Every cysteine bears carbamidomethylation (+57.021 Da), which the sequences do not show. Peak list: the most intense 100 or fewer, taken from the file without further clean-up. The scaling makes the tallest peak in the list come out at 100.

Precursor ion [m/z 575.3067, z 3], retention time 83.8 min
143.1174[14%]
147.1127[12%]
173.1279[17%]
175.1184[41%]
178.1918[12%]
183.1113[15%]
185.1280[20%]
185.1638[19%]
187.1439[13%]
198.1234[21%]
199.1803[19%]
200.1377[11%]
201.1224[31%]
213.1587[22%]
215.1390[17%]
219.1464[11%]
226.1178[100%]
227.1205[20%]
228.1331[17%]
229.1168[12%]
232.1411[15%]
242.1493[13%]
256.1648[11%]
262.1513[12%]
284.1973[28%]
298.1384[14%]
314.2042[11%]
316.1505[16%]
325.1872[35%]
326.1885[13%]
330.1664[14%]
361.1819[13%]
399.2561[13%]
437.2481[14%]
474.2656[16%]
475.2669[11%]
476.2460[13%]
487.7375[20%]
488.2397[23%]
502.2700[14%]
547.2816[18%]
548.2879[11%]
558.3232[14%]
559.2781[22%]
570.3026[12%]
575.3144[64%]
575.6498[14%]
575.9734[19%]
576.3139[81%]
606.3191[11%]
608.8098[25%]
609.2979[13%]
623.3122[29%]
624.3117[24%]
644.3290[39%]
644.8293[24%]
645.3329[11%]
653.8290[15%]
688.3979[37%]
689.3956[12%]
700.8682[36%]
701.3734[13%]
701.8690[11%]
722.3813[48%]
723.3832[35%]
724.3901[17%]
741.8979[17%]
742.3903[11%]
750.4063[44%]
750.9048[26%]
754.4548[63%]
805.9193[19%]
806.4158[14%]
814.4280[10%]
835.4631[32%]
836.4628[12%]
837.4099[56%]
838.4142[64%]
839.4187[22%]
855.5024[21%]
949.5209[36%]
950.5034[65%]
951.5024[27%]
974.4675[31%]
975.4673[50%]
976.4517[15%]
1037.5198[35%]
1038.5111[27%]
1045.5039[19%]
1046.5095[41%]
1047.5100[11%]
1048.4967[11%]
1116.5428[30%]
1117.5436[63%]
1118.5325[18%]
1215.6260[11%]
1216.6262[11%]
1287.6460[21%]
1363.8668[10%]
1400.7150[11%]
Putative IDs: {"PQVLAVAAHDVGEYVR": "very strong"}
Molecular formula: C77H122N22O23
Bonds covered: 10 of 15
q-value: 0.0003
Taxon: Homo sapiens
Cleavage: one end was not made by the enzyme
Annotated peaks: 175.1184 [y1], 198.1234 [a2], 226.1178 [b2], 227.1205 [b2 isotope], 242.1493 [internal AVA], 284.1973 [internal VLA], 325.1872 [b3], 326.1885 [b3 isotope], 437.2481 [y3], 487.7375 [y8^2], 488.2397 [y8^2 isotope], 623.3122 [y5], 624.3117 [y5 isotope], 644.3290 [b13^2], 644.8293 [b13^2 isotope], 645.3329 [b13^2 2nd isotope], 722.3813 [y6], 723.3832 [y6 isotope], 724.3901 [y6 2nd isotope], 837.4099 [y7], 974.4675 [y8], 1045.5039 [y9], 1116.5428 [y10]

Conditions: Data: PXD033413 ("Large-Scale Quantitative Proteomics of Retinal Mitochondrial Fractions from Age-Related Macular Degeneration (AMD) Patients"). Origin (species): Homo sapiens. Sample details: material: retinal pigment epithelium, organelle-enriched fraction; clinical group: no AMD (Minnesota Grading System stage 1). Digestion: trypsin. Analysis was carried out on Orbitrap Fusion Lumos.